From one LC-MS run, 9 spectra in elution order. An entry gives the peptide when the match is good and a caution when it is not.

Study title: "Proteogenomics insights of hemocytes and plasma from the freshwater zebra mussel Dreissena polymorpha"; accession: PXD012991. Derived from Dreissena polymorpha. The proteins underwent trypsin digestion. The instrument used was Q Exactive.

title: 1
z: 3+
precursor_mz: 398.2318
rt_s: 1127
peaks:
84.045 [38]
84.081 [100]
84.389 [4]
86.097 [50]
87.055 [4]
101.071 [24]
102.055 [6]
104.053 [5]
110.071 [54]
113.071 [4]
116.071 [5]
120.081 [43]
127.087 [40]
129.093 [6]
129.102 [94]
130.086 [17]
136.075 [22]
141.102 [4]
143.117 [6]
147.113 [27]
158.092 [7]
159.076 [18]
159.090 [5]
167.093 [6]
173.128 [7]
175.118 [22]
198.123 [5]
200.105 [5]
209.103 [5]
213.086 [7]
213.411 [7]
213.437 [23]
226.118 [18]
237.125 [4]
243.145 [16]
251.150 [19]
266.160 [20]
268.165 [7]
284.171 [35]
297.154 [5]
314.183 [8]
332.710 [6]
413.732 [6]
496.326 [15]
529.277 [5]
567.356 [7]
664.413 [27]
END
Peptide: AK[+43.0058]ASQPAVIHK
Est. probability: 80%
Competing matches: [+43.0058]-AKASQPAVIHK [10%]
The fragments leave the site open.
Interpreted peaks (top candidate): immonium Q-NH3 at 84.045 | immonium K-NH3 at 84.081 | immonium L/I at 86.097 | immonium Q at 101.071 | immonium H at 110.071 | b2-H2O++ at 113.071 | y1-H2O at 129.102 | y1-NH3 at 130.086 | y1 at 147.113 | b2-NH3 at 226.118 | b2 at 243.145 | y2-H2O at 266.160 | PAV internal at 268.165 | y2 at 284.171 | b3-NH3 at 297.154 | b3 at 314.183 | y6++ at 332.710 | y4 at 496.326 | b5 at 529.277 | y5 at 567.356 | y6 at 664.413

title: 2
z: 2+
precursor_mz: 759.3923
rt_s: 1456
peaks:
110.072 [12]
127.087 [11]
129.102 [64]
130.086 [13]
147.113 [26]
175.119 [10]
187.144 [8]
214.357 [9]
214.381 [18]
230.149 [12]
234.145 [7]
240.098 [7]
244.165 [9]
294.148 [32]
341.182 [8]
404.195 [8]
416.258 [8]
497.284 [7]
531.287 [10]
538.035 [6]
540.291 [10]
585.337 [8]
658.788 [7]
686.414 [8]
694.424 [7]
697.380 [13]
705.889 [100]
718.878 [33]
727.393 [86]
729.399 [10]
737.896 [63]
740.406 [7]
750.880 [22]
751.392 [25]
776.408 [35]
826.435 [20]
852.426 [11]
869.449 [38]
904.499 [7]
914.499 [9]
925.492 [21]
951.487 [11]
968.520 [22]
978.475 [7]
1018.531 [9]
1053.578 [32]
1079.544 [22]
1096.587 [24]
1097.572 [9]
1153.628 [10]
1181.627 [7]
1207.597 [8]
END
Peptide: RK[+43.0058]PDSIEVQQM[+15.9949]K
Est. probability: 90%
Competing matches: nothing close
Interpreted peaks: y1-H2O at 129.102 | y1-NH3 at 130.086 | y1 at 147.113 | y2-CH4SO at 230.149 | y2 at 294.148 | y3-H2O at 404.195 | b4 at 540.291 | y5-CH4SO at 585.337 | prec-CH4SO++ at 727.393 | b6 at 740.406 | prec-NH3++ at 750.880 | b7-NH3 at 852.426 | b7 at 869.449 | y8-CH4SO at 914.499 | b8-NH3 at 951.487 | b8 at 968.520 | b9-NH3 at 1079.544 | b9 at 1096.587 | b10-NH3 at 1207.597

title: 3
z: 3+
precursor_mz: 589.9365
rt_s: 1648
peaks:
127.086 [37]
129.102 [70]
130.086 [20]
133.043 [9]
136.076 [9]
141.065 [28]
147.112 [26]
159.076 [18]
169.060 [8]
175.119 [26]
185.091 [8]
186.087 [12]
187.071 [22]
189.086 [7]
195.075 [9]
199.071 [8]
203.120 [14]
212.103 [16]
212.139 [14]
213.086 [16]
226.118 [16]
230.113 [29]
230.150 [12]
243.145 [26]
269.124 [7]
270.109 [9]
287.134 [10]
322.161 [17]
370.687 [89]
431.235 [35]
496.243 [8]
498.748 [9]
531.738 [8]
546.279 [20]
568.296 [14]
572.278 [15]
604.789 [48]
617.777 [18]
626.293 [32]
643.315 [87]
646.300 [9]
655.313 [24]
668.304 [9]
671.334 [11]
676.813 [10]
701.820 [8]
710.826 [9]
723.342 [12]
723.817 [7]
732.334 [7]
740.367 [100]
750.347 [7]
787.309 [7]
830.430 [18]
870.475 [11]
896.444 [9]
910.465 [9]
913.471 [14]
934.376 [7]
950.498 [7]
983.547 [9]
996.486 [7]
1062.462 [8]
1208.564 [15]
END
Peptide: unknown

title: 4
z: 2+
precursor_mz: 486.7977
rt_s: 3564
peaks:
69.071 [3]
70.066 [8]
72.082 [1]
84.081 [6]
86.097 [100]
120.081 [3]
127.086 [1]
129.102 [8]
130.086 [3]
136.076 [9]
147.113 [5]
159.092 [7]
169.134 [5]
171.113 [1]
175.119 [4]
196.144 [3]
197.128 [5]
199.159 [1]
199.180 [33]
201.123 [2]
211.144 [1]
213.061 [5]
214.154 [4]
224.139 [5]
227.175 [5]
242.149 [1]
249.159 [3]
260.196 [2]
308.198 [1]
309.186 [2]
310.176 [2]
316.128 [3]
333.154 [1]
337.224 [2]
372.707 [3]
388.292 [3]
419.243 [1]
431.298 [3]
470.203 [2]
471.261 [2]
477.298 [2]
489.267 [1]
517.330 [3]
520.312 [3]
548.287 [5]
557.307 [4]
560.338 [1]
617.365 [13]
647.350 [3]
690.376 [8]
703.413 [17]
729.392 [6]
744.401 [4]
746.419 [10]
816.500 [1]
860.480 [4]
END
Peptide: IIWEK[+43.0058]IK
Est. probability: 75%
Competing matches: nothing close
Interpreted peaks: immonium K-NH3 at 84.081 | immonium L/I at 86.097 | y1-H2O at 129.102 | y1-NH3 at 130.086 | y1 at 147.113 | immonium W at 159.092 | a2 at 199.180 | b2 at 227.175 | y2 at 260.196 | WE internal at 316.128 | y3 at 431.298 | y4 at 560.338 | y5-NH3 at 729.392 | y5 at 746.419

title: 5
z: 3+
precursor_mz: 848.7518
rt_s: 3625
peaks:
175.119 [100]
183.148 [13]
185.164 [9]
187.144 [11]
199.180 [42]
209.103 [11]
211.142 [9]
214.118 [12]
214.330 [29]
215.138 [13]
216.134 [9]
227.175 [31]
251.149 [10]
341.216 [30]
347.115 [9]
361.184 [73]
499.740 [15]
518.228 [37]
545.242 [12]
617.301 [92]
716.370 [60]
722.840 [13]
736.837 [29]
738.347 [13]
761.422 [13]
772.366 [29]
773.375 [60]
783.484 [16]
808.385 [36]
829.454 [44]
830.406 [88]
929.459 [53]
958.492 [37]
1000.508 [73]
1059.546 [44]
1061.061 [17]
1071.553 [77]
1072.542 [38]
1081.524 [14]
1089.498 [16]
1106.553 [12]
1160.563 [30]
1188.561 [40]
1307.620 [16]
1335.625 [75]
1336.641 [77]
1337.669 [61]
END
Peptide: VAMQLRDDC[+57.0215]VFHAAVGPISDGER as its M+1 isotope
Est. probability: 90%
Competing matches: nothing close
Interpreted peaks: y1 at 175.119 | HA internal at 209.103 | y3 at 361.184 | b9++ at 545.242 | b12++ at 736.837 | b13++ at 772.366 | y7 at 773.375 | y8 at 830.406 | b8 at 929.459 | y10 at 1000.508 | y11 at 1071.553 | b9 at 1089.498 | a10 at 1160.563 | b10 at 1188.561 | b11 at 1335.625 | y13-H2O at 1337.669

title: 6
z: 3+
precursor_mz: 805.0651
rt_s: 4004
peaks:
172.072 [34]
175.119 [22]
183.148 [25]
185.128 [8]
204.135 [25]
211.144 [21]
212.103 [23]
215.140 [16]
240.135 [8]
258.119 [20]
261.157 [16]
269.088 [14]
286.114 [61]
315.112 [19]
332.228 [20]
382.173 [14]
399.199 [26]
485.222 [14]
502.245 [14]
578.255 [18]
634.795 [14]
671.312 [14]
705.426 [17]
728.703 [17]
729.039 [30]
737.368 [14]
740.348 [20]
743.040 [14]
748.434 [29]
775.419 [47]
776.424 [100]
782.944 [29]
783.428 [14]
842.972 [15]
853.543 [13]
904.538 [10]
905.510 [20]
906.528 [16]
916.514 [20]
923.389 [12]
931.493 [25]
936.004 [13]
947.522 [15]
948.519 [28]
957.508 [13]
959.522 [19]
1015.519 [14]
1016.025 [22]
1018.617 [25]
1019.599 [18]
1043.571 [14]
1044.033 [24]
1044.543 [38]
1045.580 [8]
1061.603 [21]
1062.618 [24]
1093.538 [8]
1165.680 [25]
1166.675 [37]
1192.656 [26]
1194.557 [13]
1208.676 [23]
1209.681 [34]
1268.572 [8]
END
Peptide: not identified

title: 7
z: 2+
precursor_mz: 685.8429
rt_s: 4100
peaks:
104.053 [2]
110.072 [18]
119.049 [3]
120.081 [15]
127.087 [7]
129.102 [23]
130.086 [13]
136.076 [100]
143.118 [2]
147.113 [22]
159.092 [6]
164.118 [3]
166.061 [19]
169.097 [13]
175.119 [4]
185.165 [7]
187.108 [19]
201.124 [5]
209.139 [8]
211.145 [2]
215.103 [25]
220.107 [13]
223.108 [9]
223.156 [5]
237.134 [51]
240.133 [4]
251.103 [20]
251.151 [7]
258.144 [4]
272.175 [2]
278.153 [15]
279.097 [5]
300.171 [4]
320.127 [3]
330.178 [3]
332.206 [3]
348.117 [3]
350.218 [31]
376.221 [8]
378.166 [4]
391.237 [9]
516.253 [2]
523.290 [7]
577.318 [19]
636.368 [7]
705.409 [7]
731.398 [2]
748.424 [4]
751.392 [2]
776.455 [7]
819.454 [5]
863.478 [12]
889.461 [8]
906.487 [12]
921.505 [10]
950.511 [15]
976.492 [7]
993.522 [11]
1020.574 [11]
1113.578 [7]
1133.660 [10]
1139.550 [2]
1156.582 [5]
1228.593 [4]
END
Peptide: VDYSSAK[+43.0058]WLMK
Est. probability: 90%
Competing matches: nothing close
Interpreted peaks: immonium M at 104.053 | y1-H2O at 129.102 | y1-NH3 at 130.086 | immonium Y at 136.076 | y1 at 147.113 | immonium W at 159.092 | a2 at 187.108 | b2 at 215.103 | YS-CO internal at 223.108 | YS internal at 251.103 | WL-CO internal at 272.175 | y2 at 278.153 | DY internal at 279.097 | WL internal at 300.171 | SAK[+43.0058] internal at 330.178 | b3 at 378.166 | y3 at 391.237 | SAK[+43.0058]W internal at 516.253 | y4 at 577.318 | y5 at 748.424 | y6 at 819.454 | y7-NH3 at 889.461 | y7 at 906.487 | y8-NH3 at 976.492 | y8 at 993.522 | y9-NH3 at 1139.550 | y9 at 1156.582

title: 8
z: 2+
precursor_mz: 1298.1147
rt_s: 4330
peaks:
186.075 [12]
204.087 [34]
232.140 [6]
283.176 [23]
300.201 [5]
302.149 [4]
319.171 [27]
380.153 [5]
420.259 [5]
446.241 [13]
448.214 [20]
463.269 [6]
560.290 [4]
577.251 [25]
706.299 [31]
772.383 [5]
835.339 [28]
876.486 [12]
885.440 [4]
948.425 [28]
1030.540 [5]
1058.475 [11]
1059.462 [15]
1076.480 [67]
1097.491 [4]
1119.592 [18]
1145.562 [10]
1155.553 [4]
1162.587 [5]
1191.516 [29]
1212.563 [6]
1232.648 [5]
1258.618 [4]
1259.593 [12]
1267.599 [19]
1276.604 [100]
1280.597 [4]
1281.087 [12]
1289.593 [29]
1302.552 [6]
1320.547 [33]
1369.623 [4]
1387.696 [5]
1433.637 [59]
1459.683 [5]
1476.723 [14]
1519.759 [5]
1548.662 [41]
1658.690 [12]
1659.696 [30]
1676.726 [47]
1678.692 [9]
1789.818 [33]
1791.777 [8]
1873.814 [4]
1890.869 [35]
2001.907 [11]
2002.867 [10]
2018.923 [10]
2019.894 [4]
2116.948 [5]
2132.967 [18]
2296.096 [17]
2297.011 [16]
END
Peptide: [+43.0058]-KKYNQTIQDLEDQLEEEESGR
Est. probability: 85%
Competing matches: KK[+43.0058]YNQTIQDLEDQLEEEESGR [5%]
The fragments leave the site open.
Interpreted peaks (top candidate): y2 at 232.140 | b2-NH3 at 283.176 | b2 at 300.201 | y3-NH3 at 302.149 | y3 at 319.171 | b3-NH3 at 446.241 | y4 at 448.214 | b3 at 463.269 | b4-NH3 at 560.290 | y5 at 577.251 | y6 at 706.299 | y7 at 835.339 | y8 at 948.425 | b8-NH3 at 1030.540 | y9-H2O at 1058.475 | y9-NH3 at 1059.462 | y9 at 1076.480 | b9-NH3 at 1145.562 | b9 at 1162.587 | y10 at 1191.516 | y20++ at 1212.563 | b10-NH3 at 1258.618 | prec-NH3++ at 1289.593 | y11-H2O at 1302.552 | y11 at 1320.547 | b11-NH3 at 1387.696 | y12 at 1433.637 | b12 at 1519.759 | y13 at 1548.662 | y14-H2O at 1658.690 | y14-NH3 at 1659.696 | y14 at 1676.726 | y15 at 1789.818 | y16-NH3 at 1873.814 | y16 at 1890.869 | b16-NH3 at 2001.907 | y17 at 2018.923 | y18 at 2132.967

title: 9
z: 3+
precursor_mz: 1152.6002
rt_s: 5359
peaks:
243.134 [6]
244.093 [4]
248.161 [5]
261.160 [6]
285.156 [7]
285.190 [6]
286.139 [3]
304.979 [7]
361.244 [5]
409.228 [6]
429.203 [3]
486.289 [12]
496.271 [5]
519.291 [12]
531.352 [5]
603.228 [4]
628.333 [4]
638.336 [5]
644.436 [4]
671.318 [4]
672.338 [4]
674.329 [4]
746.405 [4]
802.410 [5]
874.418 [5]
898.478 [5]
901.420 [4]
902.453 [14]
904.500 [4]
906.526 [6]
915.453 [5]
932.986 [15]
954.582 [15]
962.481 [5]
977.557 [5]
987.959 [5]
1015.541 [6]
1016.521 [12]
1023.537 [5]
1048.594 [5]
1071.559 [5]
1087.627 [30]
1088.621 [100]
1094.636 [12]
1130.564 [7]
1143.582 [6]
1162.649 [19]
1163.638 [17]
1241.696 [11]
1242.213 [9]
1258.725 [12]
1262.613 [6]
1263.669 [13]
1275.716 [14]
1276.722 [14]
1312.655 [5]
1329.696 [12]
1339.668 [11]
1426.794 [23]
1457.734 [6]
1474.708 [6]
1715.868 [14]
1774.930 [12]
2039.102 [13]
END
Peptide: VANFLAEIDALEEPIIEQQTNVLTYAASPHR as its M+3 isotope
Est. probability: 90%
Competing matches: nothing close
Interpreted peaks: b3 at 285.156 | y3 at 409.228 | y4 at 496.271 | y6 at 638.336 | y8 at 902.453 | y17-NH3++ at 962.481 | y9 at 1015.541 | y12-NH3 at 1312.655 | y12 at 1329.696 | y13 at 1457.734